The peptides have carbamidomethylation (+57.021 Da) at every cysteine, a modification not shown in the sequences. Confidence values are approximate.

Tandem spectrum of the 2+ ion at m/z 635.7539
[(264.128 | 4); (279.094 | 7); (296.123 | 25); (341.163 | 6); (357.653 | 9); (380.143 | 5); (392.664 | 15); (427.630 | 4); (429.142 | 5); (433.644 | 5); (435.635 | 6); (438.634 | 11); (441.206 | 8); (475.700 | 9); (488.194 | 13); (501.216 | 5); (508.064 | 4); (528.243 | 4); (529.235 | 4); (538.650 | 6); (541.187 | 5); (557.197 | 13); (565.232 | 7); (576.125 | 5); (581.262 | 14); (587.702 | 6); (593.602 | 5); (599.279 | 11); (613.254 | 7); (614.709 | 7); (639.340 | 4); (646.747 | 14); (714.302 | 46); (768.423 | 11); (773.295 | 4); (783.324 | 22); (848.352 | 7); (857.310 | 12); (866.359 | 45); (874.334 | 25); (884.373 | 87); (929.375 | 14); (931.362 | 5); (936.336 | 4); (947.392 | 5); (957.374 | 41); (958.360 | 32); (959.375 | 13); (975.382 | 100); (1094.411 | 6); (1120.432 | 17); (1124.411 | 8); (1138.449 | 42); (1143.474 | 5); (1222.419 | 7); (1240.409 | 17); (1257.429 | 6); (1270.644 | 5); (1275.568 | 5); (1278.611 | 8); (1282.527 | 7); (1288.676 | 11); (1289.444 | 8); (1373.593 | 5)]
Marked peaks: 296.123: y2+, 557.197: y4+, 441.206: b4+, 528.243: b5+, 599.279: b6+, 714.302: b7+, 874.334: b8+, 975.382: b9+, 1138.449: b10+, 279.094: y2-NH3+, 380.143: y3-NH3+, 581.262: b6-H2O+, 857.310: b8-NH3+, 957.374: b9-H2O+, 958.360: b9-NH3+, 1120.432: b10-H2O+, 947.392: a9+, 613.254: internal PQNSAD
Top candidate: TPQNSADCTYN - very likely, 90%; alternatively PTQNSADCTYN - long shot, 5%
PTMs: only the fixed ones
Monoisotopic mass: 1269.4932 Da
Intensity explained: 47%
Cleavages seen: 7 of 10
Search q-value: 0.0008
Observed mass: 1269.493 Da
Cleavage: one end was not made by the enzyme
Order taken from the database: T1-N4

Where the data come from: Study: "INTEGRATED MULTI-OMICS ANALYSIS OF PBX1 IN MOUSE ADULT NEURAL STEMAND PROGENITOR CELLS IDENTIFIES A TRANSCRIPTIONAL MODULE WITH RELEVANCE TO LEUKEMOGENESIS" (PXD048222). Biological source: Mus musculus. Enzymatic digestion was performed using trypsin. Tandem mass spectra were obtained on timsTOF Pro 2. Charge deconvolution was applied to those fragments whose charge was readable.